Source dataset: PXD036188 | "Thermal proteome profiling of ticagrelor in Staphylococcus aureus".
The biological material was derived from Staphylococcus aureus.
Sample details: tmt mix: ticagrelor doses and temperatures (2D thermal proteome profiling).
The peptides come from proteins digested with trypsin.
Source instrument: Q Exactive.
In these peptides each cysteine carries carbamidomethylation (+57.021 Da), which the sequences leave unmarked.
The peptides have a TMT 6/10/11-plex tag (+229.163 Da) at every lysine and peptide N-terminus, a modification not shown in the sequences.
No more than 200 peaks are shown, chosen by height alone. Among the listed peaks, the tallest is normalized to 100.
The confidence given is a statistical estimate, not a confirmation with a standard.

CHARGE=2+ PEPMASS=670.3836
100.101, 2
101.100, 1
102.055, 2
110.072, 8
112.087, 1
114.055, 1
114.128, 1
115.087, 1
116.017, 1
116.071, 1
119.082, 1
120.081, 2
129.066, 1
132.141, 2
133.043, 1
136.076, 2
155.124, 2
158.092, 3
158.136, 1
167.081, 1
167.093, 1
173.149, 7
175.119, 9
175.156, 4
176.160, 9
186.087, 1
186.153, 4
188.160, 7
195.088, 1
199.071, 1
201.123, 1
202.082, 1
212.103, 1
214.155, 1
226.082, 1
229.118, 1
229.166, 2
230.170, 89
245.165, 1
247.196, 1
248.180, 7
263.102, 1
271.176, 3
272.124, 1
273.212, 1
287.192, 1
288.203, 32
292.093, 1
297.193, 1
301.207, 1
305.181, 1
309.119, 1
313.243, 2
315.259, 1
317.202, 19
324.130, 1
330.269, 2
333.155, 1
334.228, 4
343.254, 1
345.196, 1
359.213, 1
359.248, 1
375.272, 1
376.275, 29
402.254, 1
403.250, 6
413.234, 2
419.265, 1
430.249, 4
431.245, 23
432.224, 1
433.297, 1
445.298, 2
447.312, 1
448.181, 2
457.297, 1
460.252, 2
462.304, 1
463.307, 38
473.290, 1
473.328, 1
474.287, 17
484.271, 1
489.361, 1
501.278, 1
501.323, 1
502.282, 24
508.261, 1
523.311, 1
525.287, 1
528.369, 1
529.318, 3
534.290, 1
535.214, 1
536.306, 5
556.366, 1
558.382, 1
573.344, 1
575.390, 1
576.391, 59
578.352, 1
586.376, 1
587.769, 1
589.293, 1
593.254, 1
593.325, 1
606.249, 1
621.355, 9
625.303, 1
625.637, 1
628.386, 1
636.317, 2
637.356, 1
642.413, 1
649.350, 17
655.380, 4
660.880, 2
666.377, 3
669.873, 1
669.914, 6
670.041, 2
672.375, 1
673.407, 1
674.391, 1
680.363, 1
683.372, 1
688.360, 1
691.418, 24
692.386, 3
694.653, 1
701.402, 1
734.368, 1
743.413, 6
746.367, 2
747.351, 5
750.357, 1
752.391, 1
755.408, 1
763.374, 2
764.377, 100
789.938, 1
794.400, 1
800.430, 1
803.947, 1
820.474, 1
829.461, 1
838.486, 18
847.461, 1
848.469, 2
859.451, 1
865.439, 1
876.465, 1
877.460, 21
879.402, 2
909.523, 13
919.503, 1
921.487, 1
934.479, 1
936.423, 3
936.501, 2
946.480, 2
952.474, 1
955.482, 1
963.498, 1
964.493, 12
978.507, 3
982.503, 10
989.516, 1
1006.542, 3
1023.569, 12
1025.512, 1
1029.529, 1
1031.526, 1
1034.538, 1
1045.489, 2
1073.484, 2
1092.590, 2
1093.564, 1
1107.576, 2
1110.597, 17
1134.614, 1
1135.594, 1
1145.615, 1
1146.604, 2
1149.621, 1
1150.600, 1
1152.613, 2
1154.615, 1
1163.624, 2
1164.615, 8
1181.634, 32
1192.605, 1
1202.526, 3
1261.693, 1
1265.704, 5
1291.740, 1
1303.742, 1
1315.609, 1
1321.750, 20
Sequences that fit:
* SNAFDISK | very strong, 99%
Mods: only the fixed ones | Molecular formula: C54[13C]8H100N12[15N]2O18 | Mass error: -1.7 ppm | Bonds covered: 7 of 7 | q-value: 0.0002 | Observed mass: 1338.753 Da | Residues the ladder does not order: none
Explained peaks: 764.377 = b5+; 230.170 = tag ion; 576.391 = y3+; 463.307 = y2+; 376.275 = y1+; 502.282 = b3+; 691.418 = y4+; 431.245 = b2+; 877.460 = b6+; 317.202 = b1+; 838.486 = y5+; 649.350 = b4+; 474.287 = a3+; 909.523 = y6+; 1023.569 = y7+; 964.493 = b7+; 621.355 = a4+; 403.250 = a2+; 747.351 = b5-NH3+; 1006.542 = y7-NH3+; 158.092 = internal NA-CO; 413.234 = b2-H2O+; 120.081 = Imm-F; 746.367 = b5-H2O+; 946.480 = b7-H2O+; 445.298 = y2-H2O+; 448.181 = internal NAFD; 936.501 = a7+; 674.391 = y4-NH3+; 186.087 = internal NA; 558.382 = y3-H2O+; 201.123 = internal IS; 359.248 = y1-NH3+; 333.155 = internal NAF; 263.102 = internal FD; 484.271 = b3-H2O+; 673.407 = y4-H2O+; 820.474 = y5-H2O+; 859.451 = b6-H2O+; 229.118 = internal DI